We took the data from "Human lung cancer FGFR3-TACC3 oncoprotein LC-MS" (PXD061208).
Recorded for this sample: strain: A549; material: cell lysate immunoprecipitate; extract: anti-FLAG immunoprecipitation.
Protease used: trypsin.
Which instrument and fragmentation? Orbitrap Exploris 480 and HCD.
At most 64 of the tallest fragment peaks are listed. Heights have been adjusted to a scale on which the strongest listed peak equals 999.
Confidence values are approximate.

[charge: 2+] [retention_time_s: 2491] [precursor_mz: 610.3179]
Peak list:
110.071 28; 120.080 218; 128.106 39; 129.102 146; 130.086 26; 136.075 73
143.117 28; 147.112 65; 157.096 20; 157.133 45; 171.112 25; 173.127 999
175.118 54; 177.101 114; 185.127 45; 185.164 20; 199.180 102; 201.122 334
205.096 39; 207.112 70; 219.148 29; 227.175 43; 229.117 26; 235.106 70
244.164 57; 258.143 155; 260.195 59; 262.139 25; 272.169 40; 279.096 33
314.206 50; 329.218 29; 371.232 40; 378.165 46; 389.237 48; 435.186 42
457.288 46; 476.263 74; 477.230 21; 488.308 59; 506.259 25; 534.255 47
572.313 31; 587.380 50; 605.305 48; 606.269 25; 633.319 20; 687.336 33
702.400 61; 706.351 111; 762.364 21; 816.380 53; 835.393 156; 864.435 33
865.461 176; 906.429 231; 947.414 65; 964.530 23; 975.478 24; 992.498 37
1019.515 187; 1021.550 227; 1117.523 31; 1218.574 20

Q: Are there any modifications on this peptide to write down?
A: Modifications to report: none.

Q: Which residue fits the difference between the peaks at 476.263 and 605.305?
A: That is a gap of 129.042, so it matches glutamate (E) (residue mass 129.043).

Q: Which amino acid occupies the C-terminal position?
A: The residue is arginine (R).

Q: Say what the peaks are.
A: 157.133 int LA-28 | 173.127 a2 | 175.118 y1 | 185.127 int LA | 199.180 int IL-28 | 201.122 b2 | 227.175 int IL | 314.206 b3 | 476.263 y4 | 605.305 y5 | 706.351 y6 | 835.393 y7 | 906.429 y8 | 1019.515 y9

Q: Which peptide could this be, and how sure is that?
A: SILAETEGMLR
Assignment confidence: 99%

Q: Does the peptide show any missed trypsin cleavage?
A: It has none.

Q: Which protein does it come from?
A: Ribosome-binding protein 1 (RRBP1, Q9P2E9), residues 1133 to 1143.

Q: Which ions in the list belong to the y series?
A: y1, y4, y5, y6, y7, y8 and y9.